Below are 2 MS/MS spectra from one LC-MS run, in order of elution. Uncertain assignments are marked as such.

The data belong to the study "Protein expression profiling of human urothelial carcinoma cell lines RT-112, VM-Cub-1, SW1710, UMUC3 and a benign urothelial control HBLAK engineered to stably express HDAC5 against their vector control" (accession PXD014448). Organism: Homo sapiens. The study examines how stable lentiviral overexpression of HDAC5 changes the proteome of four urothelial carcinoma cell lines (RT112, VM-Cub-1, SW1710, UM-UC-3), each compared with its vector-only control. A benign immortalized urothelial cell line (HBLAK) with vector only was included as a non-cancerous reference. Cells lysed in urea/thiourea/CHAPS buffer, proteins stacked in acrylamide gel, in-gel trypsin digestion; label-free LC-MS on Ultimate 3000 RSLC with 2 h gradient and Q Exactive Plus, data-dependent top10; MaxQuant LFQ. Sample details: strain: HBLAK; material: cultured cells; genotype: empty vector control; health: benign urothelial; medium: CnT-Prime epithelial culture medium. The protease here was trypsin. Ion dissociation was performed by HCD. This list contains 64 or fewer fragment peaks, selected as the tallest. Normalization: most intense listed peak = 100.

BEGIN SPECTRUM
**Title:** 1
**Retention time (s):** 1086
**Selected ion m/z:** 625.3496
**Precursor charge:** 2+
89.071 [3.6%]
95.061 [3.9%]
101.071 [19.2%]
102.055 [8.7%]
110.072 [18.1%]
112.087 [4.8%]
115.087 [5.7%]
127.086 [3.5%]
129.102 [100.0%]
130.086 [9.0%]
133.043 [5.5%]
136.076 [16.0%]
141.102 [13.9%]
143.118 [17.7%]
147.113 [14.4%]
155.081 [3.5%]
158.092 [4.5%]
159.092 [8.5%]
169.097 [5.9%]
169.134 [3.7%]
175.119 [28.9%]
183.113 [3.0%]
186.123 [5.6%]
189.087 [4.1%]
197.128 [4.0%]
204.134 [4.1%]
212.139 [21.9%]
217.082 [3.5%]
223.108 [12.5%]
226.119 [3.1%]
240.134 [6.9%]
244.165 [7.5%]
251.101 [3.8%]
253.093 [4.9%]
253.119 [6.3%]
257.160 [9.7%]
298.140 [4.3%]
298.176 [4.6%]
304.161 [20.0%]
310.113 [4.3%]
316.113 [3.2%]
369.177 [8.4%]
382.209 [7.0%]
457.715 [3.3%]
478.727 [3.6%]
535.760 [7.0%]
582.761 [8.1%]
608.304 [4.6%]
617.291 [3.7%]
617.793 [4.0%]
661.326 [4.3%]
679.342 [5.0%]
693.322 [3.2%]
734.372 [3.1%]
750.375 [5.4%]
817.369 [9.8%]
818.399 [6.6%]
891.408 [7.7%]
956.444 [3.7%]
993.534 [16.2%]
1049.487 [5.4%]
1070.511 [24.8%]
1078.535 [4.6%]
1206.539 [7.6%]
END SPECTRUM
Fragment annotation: 147.113: y1 +K | 244.165: y2 +P | 993.534: y11 | 257.160: b2 +[Carbamidomethyl]-AK | 129.102: y1-H2O | 130.086: y1-NH3 | 298.176: y3-NH3 | 240.134: b2-NH3 | 608.304: b6-NH3 | 304.161: b6-H2O++ | 101.071: a1 | 102.055: imm. E
Plausible peptides:
#1 [Carbamidomethyl]-AKPAEAPAAAAPK (prob. 0.35)
#2 KQAYVEKVER (prob. 0.10)
#3 something unlisted (prob. 0.55)
The evidence is split between these peptides.

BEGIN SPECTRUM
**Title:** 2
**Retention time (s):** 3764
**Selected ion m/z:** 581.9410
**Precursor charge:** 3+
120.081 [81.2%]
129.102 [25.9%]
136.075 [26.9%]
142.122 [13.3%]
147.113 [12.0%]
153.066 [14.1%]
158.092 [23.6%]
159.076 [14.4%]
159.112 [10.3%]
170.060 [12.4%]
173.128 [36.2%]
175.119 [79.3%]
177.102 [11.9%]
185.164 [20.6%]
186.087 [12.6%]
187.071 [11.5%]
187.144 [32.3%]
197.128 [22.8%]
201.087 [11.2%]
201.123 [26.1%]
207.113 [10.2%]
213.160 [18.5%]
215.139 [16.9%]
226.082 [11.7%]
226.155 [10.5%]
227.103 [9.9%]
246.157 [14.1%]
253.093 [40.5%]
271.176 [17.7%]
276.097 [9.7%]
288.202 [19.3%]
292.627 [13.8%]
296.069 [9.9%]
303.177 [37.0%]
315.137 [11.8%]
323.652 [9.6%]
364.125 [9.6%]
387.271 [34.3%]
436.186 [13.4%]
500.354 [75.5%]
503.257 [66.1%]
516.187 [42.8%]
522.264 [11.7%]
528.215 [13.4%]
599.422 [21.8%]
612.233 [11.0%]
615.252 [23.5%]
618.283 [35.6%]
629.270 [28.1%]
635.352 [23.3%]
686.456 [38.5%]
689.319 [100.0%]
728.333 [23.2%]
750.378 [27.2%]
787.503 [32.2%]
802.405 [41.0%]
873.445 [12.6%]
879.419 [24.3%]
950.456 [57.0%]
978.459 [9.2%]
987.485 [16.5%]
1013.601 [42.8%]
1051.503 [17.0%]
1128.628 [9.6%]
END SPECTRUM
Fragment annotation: 175.119: y1 +R | 303.177: y2 +Q | 503.257: y4 +AE | 618.283: y5 +D | 689.319: y6 +A | 802.405: y7 +I | 873.445: y8 +A | 987.485: y9 +N | 516.187: b4 | 629.270: b5 +L | 158.092: y1-NH3
Plausible peptides:
#1 [Acetyl]-QC[Carbamidomethyl]ANLQNAIADAEQR (prob. 0.85)
#2 something unlisted (prob. 0.15)